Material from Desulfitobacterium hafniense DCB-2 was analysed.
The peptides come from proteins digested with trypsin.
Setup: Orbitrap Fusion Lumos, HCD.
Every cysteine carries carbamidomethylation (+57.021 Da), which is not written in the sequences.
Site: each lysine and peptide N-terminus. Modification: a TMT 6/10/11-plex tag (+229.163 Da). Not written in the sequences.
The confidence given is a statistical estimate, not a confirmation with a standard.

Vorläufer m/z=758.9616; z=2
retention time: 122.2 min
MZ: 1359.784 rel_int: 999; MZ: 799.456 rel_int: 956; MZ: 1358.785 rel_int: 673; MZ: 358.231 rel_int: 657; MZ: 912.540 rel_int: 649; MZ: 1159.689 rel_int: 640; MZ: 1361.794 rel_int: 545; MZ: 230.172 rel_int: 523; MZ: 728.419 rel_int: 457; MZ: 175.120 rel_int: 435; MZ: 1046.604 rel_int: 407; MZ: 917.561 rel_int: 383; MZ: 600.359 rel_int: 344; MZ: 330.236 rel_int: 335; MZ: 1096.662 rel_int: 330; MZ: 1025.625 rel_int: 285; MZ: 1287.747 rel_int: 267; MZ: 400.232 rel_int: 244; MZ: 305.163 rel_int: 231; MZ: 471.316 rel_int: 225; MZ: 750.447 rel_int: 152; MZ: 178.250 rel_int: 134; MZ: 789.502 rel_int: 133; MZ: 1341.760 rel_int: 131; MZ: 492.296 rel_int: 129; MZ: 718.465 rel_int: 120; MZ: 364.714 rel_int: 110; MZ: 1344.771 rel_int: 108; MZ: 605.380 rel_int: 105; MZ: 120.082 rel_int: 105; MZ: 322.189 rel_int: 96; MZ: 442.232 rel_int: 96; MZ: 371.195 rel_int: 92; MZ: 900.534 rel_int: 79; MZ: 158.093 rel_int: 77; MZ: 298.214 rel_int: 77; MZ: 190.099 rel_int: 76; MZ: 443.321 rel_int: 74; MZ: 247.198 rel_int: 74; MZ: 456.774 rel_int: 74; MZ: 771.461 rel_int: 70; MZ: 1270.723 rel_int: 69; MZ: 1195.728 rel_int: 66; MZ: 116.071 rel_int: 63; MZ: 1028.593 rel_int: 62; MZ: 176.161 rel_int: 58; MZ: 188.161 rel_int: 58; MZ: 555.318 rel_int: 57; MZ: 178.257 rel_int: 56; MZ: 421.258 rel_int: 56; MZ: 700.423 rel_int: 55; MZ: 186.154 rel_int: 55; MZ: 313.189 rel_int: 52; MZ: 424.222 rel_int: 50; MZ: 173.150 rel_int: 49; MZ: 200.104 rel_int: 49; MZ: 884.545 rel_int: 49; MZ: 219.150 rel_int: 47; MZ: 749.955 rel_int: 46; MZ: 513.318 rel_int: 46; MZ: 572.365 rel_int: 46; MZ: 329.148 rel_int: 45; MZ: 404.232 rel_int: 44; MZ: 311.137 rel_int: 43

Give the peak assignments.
{"imm. F": 120.082, "y1-NH3": 158.093, "y1": 175.120, "int QA": 200.104, "whole tag": 230.172, "int AIL": 298.214, "y2-NH3": 305.163, "int EQA-H2O": 311.137, "int QAI": 313.189, "y2": 322.189, "int EQA": 329.148, "a1": 330.236, "b1": 358.231, "int LEQ": 371.195, "y3-NH3": 404.232, "y3": 421.258, "int LEQA": 442.232, "a2": 443.321, "b2": 471.316, "y4": 492.296, "a3": 572.365, "b3": 600.359, "y5": 605.380, "a4": 700.423, "y6": 718.465, "b4": 728.419, "parent-H2O(2+)": 749.955, "parent-NH3(2+)": 750.447, "a5": 771.461, "y7": 789.502, "b5": 799.456, "a6": 884.545, "y8-NH3": 900.534, "b6": 912.540, "y8": 917.561, "b7": 1025.625, "y9-H2O": 1028.593, "y9": 1046.604, "b8": 1096.662, "y10": 1159.689, "b9": 1195.728}

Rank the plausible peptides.
- QLEQAILAVFR (0.99)

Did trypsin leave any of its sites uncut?
None were missed.

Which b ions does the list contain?
b1, b2, b3, b4, b5, b6, b7, b8 and b9.

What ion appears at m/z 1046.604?
The peak at m/z 1046.604 is y9: the last 9 residues (EQAILAVFR), charge 1+.

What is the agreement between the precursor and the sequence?
The computed m/z is 758.9561; the error is therefore +7.3 ppm.